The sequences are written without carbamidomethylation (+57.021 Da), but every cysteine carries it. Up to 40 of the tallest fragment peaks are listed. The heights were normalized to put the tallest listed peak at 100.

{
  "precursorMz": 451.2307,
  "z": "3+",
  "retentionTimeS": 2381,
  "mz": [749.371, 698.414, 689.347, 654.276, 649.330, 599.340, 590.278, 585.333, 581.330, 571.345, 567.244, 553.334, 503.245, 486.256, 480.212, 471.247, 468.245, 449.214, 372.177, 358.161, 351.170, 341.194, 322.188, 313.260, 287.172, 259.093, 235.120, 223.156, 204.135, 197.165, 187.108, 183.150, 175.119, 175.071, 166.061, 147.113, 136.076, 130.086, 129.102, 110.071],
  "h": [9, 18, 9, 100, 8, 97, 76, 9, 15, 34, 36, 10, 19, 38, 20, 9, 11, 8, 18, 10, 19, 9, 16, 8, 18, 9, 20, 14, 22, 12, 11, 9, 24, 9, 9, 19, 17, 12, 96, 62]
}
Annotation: y1 (147.11); y2 (204.14); y3 (351.17); y4 (480.21); y5 (567.24); y6 (654.28); b4 (486.26); b5 (599.34); b6 (698.41); y1-H2O (129.10); y1-NH3 (130.09); y2-NH3 (187.11); y3-CH4SO (287.17); y5-CH4SO (503.25); y6-CH4SO (590.28); y7-CH4SO (689.35); b4-H2O (468.25); b4-NH3++ (235.12); b5-H2O (581.33); b6-NH3++ (341.19); a5 (571.35); SS internal (175.07); EE internal (259.09); VEE internal (358.16); EEL internal (372.18); VEEL internal (471.25)
Suggested sequence: KVEELVSSEM(ox)GK
P(correct): 99%
Could also be: -
Chemical formula: C56H98N14O22S; Cleavages seen: 8 of 11; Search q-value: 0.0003; Measured neutral mass: 1350.670 Da

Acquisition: The peptides result from digestion with trypsin. MS2 spectra: HCD, acquired on Orbitrap Exploris 480.